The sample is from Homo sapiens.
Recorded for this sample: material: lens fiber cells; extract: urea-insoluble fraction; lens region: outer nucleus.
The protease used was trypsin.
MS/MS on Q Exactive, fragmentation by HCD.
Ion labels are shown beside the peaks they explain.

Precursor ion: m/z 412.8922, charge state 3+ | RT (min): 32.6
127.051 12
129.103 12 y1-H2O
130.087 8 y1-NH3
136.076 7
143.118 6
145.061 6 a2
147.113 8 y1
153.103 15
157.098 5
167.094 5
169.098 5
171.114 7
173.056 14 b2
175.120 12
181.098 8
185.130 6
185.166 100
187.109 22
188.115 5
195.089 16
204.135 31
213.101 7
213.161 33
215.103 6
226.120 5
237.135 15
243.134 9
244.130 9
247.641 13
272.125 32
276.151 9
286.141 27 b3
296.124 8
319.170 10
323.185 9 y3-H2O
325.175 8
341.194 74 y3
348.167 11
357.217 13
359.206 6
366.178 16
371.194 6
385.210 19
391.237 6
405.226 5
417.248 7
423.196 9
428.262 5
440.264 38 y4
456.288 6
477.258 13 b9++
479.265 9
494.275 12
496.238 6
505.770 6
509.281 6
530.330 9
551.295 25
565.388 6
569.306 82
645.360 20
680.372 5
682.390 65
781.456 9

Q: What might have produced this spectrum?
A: GN[Deamidated]LRAHFVGHK, probability 95%

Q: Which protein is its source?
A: Sal-like protein 2 (SALL2, Q9Y467), residues 672 to 682.

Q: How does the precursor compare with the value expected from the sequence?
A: The calculated value is m/z 412.8914, and the resulting error is +2.0 ppm.

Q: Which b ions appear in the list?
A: b2, b3 and b9.